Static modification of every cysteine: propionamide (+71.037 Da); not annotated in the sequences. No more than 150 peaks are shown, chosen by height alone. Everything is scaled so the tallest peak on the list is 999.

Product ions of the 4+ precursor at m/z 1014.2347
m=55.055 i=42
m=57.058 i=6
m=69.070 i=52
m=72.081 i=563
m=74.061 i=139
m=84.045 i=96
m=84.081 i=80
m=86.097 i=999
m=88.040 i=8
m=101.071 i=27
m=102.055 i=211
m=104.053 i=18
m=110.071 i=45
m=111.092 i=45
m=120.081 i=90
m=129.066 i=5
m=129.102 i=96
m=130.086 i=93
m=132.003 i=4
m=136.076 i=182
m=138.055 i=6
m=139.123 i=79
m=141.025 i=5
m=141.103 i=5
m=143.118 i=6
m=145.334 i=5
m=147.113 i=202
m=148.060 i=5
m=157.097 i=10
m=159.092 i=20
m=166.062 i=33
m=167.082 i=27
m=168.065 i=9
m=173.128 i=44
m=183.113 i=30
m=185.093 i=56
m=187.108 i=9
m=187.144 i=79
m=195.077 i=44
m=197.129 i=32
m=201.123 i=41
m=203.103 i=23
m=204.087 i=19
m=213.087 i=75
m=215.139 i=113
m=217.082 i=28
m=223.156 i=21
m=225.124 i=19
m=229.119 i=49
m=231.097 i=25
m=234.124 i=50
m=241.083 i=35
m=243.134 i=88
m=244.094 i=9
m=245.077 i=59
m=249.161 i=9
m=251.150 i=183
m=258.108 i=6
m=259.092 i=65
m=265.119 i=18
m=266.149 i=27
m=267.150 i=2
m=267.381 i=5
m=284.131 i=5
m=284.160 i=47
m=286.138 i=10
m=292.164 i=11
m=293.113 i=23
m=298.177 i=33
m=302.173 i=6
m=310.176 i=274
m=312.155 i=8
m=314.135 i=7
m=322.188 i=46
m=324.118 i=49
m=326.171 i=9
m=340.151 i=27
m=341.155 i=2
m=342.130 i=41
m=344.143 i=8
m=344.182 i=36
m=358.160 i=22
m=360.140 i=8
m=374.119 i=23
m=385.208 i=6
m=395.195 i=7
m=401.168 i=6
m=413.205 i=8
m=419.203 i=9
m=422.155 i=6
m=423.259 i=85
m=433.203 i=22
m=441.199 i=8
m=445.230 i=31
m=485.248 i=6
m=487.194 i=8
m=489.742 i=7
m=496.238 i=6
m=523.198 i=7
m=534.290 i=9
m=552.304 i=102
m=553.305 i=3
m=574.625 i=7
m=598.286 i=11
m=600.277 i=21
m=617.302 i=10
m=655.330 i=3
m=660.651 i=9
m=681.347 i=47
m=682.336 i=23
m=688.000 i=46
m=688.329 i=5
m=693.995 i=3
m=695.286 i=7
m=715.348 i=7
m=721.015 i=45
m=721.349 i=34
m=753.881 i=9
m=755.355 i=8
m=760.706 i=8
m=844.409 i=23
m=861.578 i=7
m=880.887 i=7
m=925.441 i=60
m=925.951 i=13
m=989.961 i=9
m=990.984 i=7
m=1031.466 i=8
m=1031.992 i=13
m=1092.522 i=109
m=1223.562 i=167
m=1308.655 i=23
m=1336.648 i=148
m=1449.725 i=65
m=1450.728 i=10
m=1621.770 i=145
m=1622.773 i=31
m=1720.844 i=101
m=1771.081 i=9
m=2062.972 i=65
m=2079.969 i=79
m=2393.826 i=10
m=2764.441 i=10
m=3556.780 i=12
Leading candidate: LHAYDQHLNMILGDVEETVTTIEIDEETYEEIYK, probability 99%
Modified residues: none | Chemical formula: C179H273N41O64S | Calculated monoisotopic mass: 4052.9089 Da | Error: +0.2 ppm | Protein match: U6 snRNA-associated Sm-like protein LSm3 (LSM3, P62310) | Species: Homo sapiens | Observed mass: 4052.910 Da | Order not fixed by the main ion series: L1-H2, Q6-H7, V19-T20, T21-T28
Identified fragments:
147.113: y1
74.061: y1^2
310.176: y2
423.259: y3
552.304: y4
681.347: y5
844.409: y6
251.150: b2
322.188: b3
485.248: b4
600.277: b5
433.203: b7^2
489.742: b8^2
1092.522: b9
1223.562: b10
1336.648: b11
1449.725: b12
753.881: b13^2
1621.770: b14
1720.844: b15
925.441: b16^2
617.302: b16^3
989.961: b17^2
2079.969: b18
693.995: b18^3
760.706: b20^3
129.102: y1-18
130.086: y1-17
292.164: y2-18
534.290: y4-18
234.124: b4-18^2
2062.972: b18-17
1031.992: b18-17^2
223.156: a2
1308.655: a11
173.128: int. TV-28
183.113: int. TV-18
185.093: int. TT-18
187.144: int. TI-28
197.129: int. TI-18
201.123: int. TV
203.103: int. TT
213.087: int. ET-18
215.139: int. TI
217.082: int. DE-28
225.124: int. IE-18
229.119: int. VE
231.097: int. ET
241.083: int. EE-18
243.134: int. IE
244.094: int. DQ
245.077: int. DE
259.092: int. EE
265.119: int. TY
284.160: int. TVT-18
286.138: int. LGD
293.113: int. YE
302.173: int. TVT
326.171: int. TIE-18
340.151: int. VEE-18
342.130: int. EET-18
344.143: int. DVE
344.182: int. TIE
358.160: int. VEE
360.140: int. EET
374.119: int. DEE
385.208: int. LGDV
401.168: int. GDVE
422.155: int. YEE
445.230: int. TTIE
487.194: int. HAYD
72.081: V immonium
84.045: E-18 immonium
84.081: K-17 immonium
86.097: L/I immonium
88.040: D immonium
101.071: Q immonium
102.055: E immonium
104.053: M immonium
110.071: H immonium
136.076: Y immonium
341.155: int. VEE-18 M+1
553.305: y4 M+1
1450.728: b12 M+1
1622.773: b14 M+1

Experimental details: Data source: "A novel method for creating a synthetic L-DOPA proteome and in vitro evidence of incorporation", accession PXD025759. The sample comes from Homo sapiens. Experimental condition: strain: SH-SY5Y; material: cell lysate tryptic digest (pooled, untreated cells); treatment: tyrosinase conversion; dose: tyrosinase:peptide 1:1. Digestion of the proteins employed trypsin. Spectra were acquired on Q Exactive.